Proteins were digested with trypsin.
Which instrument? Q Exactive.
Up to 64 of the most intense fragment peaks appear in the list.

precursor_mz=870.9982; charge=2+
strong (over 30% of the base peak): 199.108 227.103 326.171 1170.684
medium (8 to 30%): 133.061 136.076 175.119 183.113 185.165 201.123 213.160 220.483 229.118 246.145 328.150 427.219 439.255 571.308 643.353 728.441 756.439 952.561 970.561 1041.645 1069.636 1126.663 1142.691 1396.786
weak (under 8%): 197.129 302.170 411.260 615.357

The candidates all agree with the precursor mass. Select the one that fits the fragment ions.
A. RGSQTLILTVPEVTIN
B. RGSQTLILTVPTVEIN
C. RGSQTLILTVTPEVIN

Selected: C, RGSQTLILTVTPEVIN.

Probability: 0.99
Labelled peaks: 133.061 is y1, 229.118 is y2-NH3, 246.145 is y2, 302.170 is int(TVT), 326.171 is int(PEV), 328.150 is int(TPE), 427.219 is int(VTPE), 439.255 is int(PEVI), 571.308 is y5, 615.357 is a6, 643.353 is b6, 728.441 is a7, 756.439 is b7, 952.561 is b9-H2O, 970.561 is b9, 1041.645 is a10, 1069.636 is b10, 1142.691 is a11, 1170.684 is b11, 1396.786 is b13